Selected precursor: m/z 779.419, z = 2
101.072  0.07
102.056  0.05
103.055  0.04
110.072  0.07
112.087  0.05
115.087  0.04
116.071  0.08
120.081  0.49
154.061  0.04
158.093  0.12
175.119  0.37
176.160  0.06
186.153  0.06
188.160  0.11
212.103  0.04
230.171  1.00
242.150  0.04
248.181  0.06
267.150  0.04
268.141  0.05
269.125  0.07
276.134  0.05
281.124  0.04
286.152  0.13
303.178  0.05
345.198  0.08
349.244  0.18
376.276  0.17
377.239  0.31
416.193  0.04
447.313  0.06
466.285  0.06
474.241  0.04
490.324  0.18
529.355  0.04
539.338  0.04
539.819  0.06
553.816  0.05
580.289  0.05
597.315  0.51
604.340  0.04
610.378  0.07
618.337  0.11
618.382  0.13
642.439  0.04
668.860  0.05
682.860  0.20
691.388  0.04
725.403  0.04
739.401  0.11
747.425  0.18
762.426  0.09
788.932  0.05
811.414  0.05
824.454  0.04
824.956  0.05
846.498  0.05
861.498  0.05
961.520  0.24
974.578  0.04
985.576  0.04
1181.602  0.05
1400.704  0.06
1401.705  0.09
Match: (tmt)-FLQEVDFFQR (0.99)
Modifications: a TMT 6/10/11-plex tag on the N-terminus
Chemical formula: C71[13C]4H109N16[15N]O19
Theoretical neutral mass: 1556.8190 Da
Intensity explained: 62%
Backbone bonds with an ion: 8 of 9
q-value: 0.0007
Residues whose order the peaks leave open: none
Interpreted peaks:
101.072  0.07 imm. Q
102.056  0.05 imm. E
103.055  0.04 ?
110.072  0.07 ?
112.087  0.05 imm. R-NH3
115.087  0.04 ?
116.071  0.08 ?
120.081  0.49 imm. F
154.061  0.04 ?
158.093  0.12 y1-NH3
175.119  0.37 y1
176.160  0.06 ?
186.153  0.06 ?
188.160  0.11 ?
212.103  0.04 ?
230.171  1.00 intact tag
242.150  0.04 internal-LQ
248.181  0.06 ?
267.150  0.04 ?
268.141  0.05 ?
269.125  0.07 ?
276.134  0.05 internal-FQ
281.124  0.04 ?
286.152  0.13 y2-NH3
303.178  0.05 y2
345.198  0.08 ?
349.244  0.18 a1
376.276  0.17 ?
377.239  0.31 b1
416.193  0.04 ?
447.313  0.06 ?
466.285  0.06 ?
474.241  0.04 ?
490.324  0.18 b2
529.355  0.04 ?
539.338  0.04 ?
539.819  0.06 ?
553.816  0.05 ?
580.289  0.05 y4-NH3
597.315  0.51 y4
604.340  0.04 ?
610.378  0.07 ?
618.337  0.11 ?
618.382  0.13 b3
642.439  0.04 ?
668.860  0.05 ?
682.860  0.20 ?
691.388  0.04 ?
725.403  0.04 ?
739.401  0.11 ?
747.425  0.18 b4
762.426  0.09 ?
788.932  0.05 ?
811.414  0.05 y6
824.454  0.04 ?
824.956  0.05 ?
846.498  0.05 b5
861.498  0.05 ?
961.520  0.24 b6
974.578  0.04 ?
985.576  0.04 ?
1181.602  0.05 y9
1400.704  0.06 ?
1401.705  0.09 ?

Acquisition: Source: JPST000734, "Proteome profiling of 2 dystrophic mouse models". Source organism: Mus musculus. Conditions of this sample: strain: C57BL/6 background; material: tibialis anterior muscle; health: mixed: healthy and Duchenne muscular dystrophy models; multiplexed genotypes: wild type, mdx, mdx52 (3 mice each); fraction: IEF fraction 40. The proteins had been digested by trypsin. The measurements used Q Exactive as the mass spectrometer and HCD for fragmentation.